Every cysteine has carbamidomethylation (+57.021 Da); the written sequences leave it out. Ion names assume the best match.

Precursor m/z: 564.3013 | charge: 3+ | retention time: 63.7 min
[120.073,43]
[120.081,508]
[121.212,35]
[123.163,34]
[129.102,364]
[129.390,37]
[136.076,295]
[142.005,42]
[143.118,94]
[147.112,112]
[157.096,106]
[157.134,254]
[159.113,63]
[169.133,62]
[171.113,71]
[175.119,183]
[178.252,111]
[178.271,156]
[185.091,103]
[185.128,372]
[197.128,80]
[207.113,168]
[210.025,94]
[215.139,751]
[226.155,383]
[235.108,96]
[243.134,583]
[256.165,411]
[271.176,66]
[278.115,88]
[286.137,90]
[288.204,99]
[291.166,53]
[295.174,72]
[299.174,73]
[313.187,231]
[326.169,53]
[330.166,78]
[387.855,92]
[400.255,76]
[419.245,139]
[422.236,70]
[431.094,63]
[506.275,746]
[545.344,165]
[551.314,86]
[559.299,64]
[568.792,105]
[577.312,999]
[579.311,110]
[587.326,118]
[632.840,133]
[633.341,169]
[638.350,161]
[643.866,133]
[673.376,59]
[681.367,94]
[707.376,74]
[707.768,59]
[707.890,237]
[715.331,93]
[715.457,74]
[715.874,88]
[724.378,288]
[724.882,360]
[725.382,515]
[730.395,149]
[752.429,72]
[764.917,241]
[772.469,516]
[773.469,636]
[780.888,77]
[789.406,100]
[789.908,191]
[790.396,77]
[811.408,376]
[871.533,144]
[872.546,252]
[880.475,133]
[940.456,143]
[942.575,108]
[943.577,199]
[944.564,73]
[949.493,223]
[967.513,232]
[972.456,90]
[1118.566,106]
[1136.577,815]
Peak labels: 175.119 (y1) | 288.204 (y2) | 419.245 (y3) | 506.275 (y4) | 577.312 (y5) | 724.378 (y6) | 811.408 (y7) | 940.456 (y8) | 1136.577 (y10) | 568.792 (y10++) | 632.840 (y11++) | 681.367 (y12++) | 724.882 (y13++) | 789.406 (y14++) | 243.134 (b2) | 330.166 (b3) | 880.475 (b8) | 967.513 (b9) | 271.176 (y2-NH3) | 559.299 (y5-H2O) | 1118.566 (y10-H2O) | 715.874 (y13-H2O++) | 780.888 (y14-NH3++) | 949.493 (b9-H2O) | 215.139 (a2) | 157.096 (internal SP-CO) | 169.133 (internal PV-CO) | 185.091 (internal SP) | 197.128 (internal PV) | 207.113 (internal SF-CO) | 226.155 (internal PK) | 235.108 (internal SF) | 295.174 (internal SPK-H2O) | 313.187 (internal SPK) | 326.169 (internal PVE) | 638.350 (internal PKPVES) | 120.081 (imm(F)) | 633.341 (y11++ isotope) | 725.382 (y13++ isotope)
Matches:
1) LESPKPVESFASMLR - 90%
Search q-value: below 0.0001; Source protein: Small ribosomal subunit protein bS1m (Mrps28, Q9CY16)
Probably co-isolated: ALAVGGLGSIIR (2+), giving 185.128 (b2) | 256.165 (b3) | 545.344 (y5) | 772.469 (y8) | 871.533 (y9) | 942.575 (y10)

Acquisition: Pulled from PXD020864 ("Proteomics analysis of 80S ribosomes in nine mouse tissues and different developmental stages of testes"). The biological source of the sample is Mus musculus. Conditions of this sample: material: liver; time: adult; extract: 80S ribosome (monosome) proteins. Protein cleavage by trypsin. Spectra were acquired by HCD fragmentation; the instrument was Orbitrap Fusion Lumos.